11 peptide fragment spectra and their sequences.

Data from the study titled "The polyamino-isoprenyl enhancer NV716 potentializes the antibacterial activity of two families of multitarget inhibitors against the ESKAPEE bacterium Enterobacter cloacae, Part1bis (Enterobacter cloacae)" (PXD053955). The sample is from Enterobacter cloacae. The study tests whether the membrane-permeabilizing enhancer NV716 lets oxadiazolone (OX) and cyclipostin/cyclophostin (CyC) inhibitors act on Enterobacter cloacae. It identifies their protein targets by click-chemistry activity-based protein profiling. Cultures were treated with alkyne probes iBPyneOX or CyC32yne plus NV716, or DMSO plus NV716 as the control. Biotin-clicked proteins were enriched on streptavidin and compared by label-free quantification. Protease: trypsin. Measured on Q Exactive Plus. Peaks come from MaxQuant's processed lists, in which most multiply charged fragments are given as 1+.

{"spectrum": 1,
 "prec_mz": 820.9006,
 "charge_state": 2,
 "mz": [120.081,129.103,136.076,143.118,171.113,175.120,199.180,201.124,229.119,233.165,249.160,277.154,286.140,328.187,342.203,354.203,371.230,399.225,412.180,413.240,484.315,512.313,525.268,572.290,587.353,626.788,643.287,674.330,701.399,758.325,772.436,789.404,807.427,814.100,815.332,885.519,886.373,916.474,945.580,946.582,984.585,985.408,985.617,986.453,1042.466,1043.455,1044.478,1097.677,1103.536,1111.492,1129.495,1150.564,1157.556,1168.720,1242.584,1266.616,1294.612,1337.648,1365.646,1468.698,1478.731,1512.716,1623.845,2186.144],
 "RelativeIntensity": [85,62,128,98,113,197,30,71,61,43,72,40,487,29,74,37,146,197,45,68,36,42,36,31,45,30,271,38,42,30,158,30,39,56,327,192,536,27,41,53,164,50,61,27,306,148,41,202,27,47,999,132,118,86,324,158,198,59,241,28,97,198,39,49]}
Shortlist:
* AVDLLSGVAGDSMSYR (near certain, 99%)
Formula: C69H113N19O25S | Precursor mass error: -0.6 ppm | Order not shown by the fragments: A1-V2, G7-V8, S12-Y15
Matched peaks: imm(Y) 136.076, a2 143.118, b2 171.113, y1 175.120, LS internal 201.124, DL internal 229.119, b3 286.140, VDL internal 328.187, DLL internal 342.203, a4 371.230, b4 399.225, a5 484.315, b5 512.313, y5 643.287, y6 758.325, y7 815.332, y8 886.373, y10 1042.466, y11-H2O 1111.492, y11 1129.495, y12 1242.584, y13-H2O 1337.648

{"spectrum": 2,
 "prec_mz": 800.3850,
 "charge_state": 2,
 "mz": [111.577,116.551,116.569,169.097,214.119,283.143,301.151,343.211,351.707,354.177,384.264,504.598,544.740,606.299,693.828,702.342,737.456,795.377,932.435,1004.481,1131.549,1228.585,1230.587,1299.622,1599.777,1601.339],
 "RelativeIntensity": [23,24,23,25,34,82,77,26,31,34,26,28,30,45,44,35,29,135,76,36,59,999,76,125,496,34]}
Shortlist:
* VNSAPGAAHGEHEAPR (very likely, 90%)
Formula: C66H102N24O23 | Precursor mass error: +0.3 ppm | Order not shown by the fragments: V1-N2, P5-A8, G10-E13, A14-R16
Matched peaks: AP internal 169.097, b2 214.119, b3-H2O 283.143, b3 301.151, y3 343.211, b4-H2O 354.177, y14(2+) 693.828, y7 795.377, y8 932.435, y12 1228.585, y13 1299.622

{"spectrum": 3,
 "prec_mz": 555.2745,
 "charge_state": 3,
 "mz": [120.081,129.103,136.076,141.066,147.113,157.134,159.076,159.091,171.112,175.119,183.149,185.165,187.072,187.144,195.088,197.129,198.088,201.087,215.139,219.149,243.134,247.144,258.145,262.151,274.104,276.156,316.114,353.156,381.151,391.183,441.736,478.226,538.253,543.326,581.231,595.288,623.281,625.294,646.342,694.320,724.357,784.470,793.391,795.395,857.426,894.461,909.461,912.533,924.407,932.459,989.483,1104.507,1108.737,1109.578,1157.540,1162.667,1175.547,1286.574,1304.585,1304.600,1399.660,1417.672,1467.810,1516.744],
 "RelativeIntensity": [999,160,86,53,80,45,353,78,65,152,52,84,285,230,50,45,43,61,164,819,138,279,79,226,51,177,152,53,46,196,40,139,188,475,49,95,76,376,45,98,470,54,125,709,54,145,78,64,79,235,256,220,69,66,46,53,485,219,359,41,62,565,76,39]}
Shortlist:
* FVIEADGHAVFSESR (near certain, 99%)
Formula: C74H110N20O24 | Precursor mass error: +0.9 ppm | Order not shown by the fragments: S12-E13
Matched peaks: imm(F) 120.081, AD-CO internal 159.076, AV internal 171.112, y1 175.119, AD internal 187.072, GH internal 195.088, EA internal 201.087, IE-CO internal 215.139, a2 219.149, IE internal 243.134, b2 247.144, y2 262.151, EAD internal 316.114, ADGH internal 381.151, y4 478.226, y5 625.294, y6 724.357, y7 795.395, y8 932.459, y9 989.483, y10 1104.507, y11-H2O 1157.540, y11 1175.547, y12-H2O 1286.574, y12 1304.585, y13-H2O 1399.660, y13 1417.672, y14 1516.744

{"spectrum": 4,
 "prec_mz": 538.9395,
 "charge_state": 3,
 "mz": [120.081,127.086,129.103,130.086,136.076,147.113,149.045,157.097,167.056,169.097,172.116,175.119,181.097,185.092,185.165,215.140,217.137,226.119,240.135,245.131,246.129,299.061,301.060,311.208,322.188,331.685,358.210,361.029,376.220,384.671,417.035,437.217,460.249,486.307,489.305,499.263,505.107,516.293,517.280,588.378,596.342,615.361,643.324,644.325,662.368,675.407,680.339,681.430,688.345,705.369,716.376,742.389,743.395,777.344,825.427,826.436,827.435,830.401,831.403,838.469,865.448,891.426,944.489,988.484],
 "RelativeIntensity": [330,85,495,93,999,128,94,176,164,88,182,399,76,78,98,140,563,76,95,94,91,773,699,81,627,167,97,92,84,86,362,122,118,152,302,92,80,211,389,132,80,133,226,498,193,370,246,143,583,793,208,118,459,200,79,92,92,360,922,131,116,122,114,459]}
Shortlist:
* M(ox)KGDLSEYSVIQTK (very likely, 90%)
Formula: C69H115N17O25S | Precursor mass error: -0.2 ppm | Order not shown by the fragments: M1-E7, Q12-T13
Matched peaks: y1-H2O 129.103, y1-NH3 130.086, imm(Y) 136.076, y1 147.113, y3-H2O 358.210, y3 376.220, y4 489.305, y5 588.378, y6 675.407, b7 777.344, y7 838.469

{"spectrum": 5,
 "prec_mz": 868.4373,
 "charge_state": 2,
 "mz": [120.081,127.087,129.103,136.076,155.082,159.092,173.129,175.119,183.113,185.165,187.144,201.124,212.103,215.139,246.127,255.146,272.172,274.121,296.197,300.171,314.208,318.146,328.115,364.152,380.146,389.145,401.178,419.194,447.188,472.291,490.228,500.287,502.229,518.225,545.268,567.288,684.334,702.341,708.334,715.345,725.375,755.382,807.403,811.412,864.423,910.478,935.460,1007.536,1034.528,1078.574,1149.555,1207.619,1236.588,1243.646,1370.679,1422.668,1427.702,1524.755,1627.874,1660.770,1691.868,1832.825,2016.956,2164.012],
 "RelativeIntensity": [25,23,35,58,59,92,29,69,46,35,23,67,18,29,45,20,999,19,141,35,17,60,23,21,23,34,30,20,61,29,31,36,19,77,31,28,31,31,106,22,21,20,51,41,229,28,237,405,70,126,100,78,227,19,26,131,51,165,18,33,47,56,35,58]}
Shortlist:
* VTIWSDVAGVYSADPR (near certain, 99%)
Formula: C78H118N20O25 | Precursor mass error: +1.4 ppm | Order not shown by the fragments: V1-T2, S12-D14
Matched peaks: imm(Y) 136.076, imm(W) 159.092, a2 173.129, y1 175.119, b2-H2O 183.113, TI-CO internal 187.144, b2 201.124, TI internal 215.139, y2-NH3 255.146, y2 272.172, WS internal 274.121, b3-H2O 296.197, IW internal 300.171, b3 314.208, WSD internal 389.145, a4 472.291, b4 500.287, IWSD internal 502.229, y5 545.268, b6-H2O 684.334, b6 702.341, y6 708.334, y7 807.403, y8 864.423, y9 935.460, y10 1034.528, y11 1149.555, y12 1236.588, y13 1422.668

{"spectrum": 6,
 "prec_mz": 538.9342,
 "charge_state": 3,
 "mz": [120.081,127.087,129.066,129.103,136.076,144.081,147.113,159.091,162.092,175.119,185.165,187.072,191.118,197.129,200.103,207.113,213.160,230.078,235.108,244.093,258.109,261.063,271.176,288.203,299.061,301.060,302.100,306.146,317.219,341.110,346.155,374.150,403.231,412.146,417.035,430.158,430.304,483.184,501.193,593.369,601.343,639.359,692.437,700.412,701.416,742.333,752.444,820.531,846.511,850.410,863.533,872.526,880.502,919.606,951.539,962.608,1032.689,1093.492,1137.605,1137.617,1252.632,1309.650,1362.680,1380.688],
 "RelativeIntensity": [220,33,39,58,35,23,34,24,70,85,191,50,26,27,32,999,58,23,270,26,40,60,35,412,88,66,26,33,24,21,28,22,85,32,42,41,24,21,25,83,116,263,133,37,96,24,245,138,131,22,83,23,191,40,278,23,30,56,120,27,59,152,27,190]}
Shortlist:
* SFAGDGEAQLVHDLR (near certain, 99%)
Formula: C69H107N21O24 | Precursor mass error: +0.6 ppm | Order not shown by the fragments: S1-F2, G6-E7, V11-H12
Matched peaks: imm(F) 120.081, AG internal 129.066, y1 175.119, LV-CO internal 185.165, GE internal 187.072, AQ internal 200.103, a2 207.113, LV internal 213.160, GDG internal 230.078, b2 235.108, AGD internal 244.093, GEA internal 258.109, y2-NH3 271.176, y2 288.203, DGE internal 302.100, b3 306.146, y3 403.231, y5 639.359, y6 752.444, y7 880.502, y8 951.539, y10 1137.605, y11 1252.632, y12 1309.650, y13-H2O 1362.680, y13 1380.688

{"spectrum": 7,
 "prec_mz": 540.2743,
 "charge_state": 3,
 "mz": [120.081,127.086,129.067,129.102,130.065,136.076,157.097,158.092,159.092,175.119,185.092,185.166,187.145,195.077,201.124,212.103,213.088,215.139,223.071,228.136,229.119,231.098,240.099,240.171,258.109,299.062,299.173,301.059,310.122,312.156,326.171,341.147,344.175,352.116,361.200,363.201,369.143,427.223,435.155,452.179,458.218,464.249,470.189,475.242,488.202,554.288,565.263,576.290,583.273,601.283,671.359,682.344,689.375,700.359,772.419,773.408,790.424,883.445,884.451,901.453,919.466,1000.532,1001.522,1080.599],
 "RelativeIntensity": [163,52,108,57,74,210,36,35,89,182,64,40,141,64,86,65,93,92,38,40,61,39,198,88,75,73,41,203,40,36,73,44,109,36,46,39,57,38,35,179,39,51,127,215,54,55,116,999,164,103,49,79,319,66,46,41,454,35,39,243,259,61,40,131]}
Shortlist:
* EQETLVETLTNWR (near certain, 99%)
Formula: C70H111N19O25 | Precursor mass error: +0.8 ppm | Order not shown by the fragments: E1-Q2, E3-T4
Matched peaks: y1-NH3 158.092, imm(W) 159.092, y1 175.119, TL-CO internal 187.145, VE-CO internal 201.124, ET-H2O internal 213.088, TL internal 215.139, VE internal 229.119, ET internal 231.098, b2-H2O 240.099, b2 258.109, y2-NH3 344.175, y2 361.200, b3-H2O 369.143, y3-NH3 458.218, b4-H2O 470.189, y3 475.242, b4 488.202, y4 576.290, b5-H2O 583.273, b5 601.283, y5-H2O 671.359, b6-H2O 682.344, y5 689.375, b6 700.359, y6-H2O 772.419, y6 790.424, y7-H2O 901.453, y7 919.466, y8-H2O 1000.532

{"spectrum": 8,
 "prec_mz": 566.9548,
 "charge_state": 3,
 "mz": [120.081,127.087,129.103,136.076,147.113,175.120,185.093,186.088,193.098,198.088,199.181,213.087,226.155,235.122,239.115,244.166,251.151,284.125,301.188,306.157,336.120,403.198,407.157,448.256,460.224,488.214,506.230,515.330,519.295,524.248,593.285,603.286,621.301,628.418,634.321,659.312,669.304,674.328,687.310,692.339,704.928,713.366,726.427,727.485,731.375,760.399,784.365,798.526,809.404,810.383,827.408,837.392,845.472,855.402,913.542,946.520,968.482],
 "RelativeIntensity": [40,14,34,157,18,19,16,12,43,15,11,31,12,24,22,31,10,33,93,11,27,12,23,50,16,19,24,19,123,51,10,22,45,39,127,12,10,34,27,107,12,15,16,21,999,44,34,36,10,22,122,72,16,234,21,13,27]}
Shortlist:
* APHTLGDYLPDAFGPK (near certain, 99%)
Formula: C79H115N19O23 | Precursor mass error: +0.7 ppm | Order not shown by the fragments: A1-H3, T4-D7
Matched peaks: imm(F) 120.081, y1-H2O 129.103, imm(Y) 136.076, y1 147.113, PD-CO internal 185.093, PD internal 213.087, y2-H2O 226.155, HT internal 239.115, y2 244.166, PDA internal 284.125, y3 301.188, b3 306.157, GDY internal 336.120, y4 448.256, PDAFG internal 488.214, y5 519.295, PHTLGD internal 621.301, y6 634.321, b7-H2O 674.328, b7 692.339, y7-H2O 713.366, y7 731.375, a8 827.408, b8-H2O 837.392, b8 855.402, b9 968.482

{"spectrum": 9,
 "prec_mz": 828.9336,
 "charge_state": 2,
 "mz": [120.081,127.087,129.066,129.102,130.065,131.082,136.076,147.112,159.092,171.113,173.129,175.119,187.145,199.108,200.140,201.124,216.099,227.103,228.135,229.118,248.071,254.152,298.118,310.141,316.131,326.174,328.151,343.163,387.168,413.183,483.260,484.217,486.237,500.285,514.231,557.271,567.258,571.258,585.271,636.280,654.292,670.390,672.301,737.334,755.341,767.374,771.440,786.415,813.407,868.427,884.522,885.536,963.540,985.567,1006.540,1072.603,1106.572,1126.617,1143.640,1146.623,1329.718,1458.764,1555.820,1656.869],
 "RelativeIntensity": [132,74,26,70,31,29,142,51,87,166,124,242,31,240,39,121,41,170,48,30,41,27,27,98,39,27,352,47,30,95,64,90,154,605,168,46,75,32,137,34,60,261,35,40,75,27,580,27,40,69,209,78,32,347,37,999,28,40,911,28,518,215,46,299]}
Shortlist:
* TPEWASTITGIPVER (near certain, 99%)
Formula: C74H117N19O24 | Precursor mass error: +0.5 ppm | Order not shown by the fragments: G10-I11, P12-E14
Matched peaks: imm(W) 159.092, a2 171.113, y1 175.119, b2 199.108, VE-CO internal 201.124, PE internal 227.103, VE internal 229.118, EW-H2O internal 298.118, b3-H2O 310.141, EW internal 316.131, PVE internal 326.174, b3 328.151, EWA internal 387.168, PEW internal 413.183, y4-NH3 483.260, PEWA internal 484.217, a4 486.237, y4 500.285, b4 514.231, a5 557.271, b5-H2O 567.258, b5 585.271, b6-H2O 654.292, y6 670.390, b6 672.301, b7-H2O 755.341, y7 771.440, b8-H2O 868.427, y8 884.522, y9 985.567, y10 1072.603, y11-NH3 1126.617, y11 1143.640, y12 1329.718, y13 1458.764, y14 1555.820, precursor 1656.869

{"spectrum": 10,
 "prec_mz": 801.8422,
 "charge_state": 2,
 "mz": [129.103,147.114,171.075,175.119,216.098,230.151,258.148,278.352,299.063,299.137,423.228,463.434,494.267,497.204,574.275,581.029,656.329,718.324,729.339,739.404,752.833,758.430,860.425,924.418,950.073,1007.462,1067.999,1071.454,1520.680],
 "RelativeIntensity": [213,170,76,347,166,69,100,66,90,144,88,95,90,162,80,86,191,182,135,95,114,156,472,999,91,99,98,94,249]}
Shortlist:
* QSTNTM(ox)PDM(ox)AAFEK (very likely, 90%)
Formula: C65H103N17O26S2 | Precursor mass error: -0.2 ppm | Order not shown by the fragments: Q1-S2, T3-T5, P7-A10, F12-E13
Matched peaks: y1-H2O 129.103, y1 147.114, b2 216.098, y2-H2O 258.148, b3-H2O 299.137, y3 423.228, y4 494.267, y8-CH4SO 860.425, y8 924.418, y9-CH4SO 1007.462, y9 1071.454

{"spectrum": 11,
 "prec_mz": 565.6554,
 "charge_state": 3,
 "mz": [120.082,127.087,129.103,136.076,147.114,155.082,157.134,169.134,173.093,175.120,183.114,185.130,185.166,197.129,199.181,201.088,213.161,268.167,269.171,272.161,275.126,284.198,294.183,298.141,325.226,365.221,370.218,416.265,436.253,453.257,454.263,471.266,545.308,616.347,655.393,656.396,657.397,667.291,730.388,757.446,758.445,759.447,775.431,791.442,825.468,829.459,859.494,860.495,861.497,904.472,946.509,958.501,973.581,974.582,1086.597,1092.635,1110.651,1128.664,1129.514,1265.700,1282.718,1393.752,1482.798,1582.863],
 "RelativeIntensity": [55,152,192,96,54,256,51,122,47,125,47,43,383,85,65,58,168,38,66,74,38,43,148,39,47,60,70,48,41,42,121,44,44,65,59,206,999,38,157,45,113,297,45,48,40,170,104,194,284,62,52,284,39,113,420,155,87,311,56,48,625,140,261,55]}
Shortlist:
* IVAEPVKEVNAEIQR (near certain, 99%)
Formula: C74H127N21O24 | Precursor mass error: +4.8 ppm | Order not shown by the fragments: P5-V6, I13-Q14
Matched peaks: y1 175.120, a2 185.166, b2 213.161, b3 284.198, AEP internal 298.141, PVK internal 325.226, y3 416.265, y4 545.308, y5 616.347, y6 730.388, y14(2+) 791.442, y7 829.459, y8 958.501, y9 1086.597, y11-NH3 1265.700, y11 1282.718, y12-H2O 1393.752, y13 1482.798